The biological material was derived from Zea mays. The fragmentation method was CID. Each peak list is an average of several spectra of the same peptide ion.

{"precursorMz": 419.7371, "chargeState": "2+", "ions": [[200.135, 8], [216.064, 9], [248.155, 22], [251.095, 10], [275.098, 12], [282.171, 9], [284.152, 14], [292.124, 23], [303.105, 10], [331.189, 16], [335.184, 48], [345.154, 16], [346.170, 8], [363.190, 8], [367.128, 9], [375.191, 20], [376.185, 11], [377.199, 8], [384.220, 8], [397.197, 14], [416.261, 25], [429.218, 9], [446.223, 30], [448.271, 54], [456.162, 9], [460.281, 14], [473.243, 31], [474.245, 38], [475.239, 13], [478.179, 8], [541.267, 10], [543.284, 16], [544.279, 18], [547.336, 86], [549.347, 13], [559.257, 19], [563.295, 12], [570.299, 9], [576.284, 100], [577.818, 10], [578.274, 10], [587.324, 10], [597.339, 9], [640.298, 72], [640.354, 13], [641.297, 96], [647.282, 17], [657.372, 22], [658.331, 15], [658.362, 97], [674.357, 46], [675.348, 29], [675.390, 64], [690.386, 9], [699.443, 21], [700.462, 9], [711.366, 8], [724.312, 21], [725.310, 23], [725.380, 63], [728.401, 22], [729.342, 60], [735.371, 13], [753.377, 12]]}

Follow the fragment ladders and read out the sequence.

Precursor neutral mass is 837.460 Da (m/z 419.7371, charge state 2+).

Take water plus a proton (19.018) as the start and read the y series from the C-terminus:
y2 248.155: +229.137 = possibly K + T
y3 335.184: +87.029 = S
y4 448.271: +113.087 = L/I
y5 547.336: +99.065 = V
y6 675.390: +128.054 = Q
Interval from the last y ion to the full peptide (MH+): 163.08 = Y

Partial sequence: YQVLS<229.137>. L is written for L/I.

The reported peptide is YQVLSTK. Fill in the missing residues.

Gap 229.137 -> TK (229.143)
Total: 837.460 Da calculated, 837.460 Da from the precursor.

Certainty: high
Identified fragments: 248.155 y2+, 335.184 y3+, 448.271 y4+, 547.336 y5+, 675.390 y6+, 292.124 b2+, 657.372 y6-H2O+, 658.362 y6-NH3+, 275.098 b2-NH3+, 363.190 a3+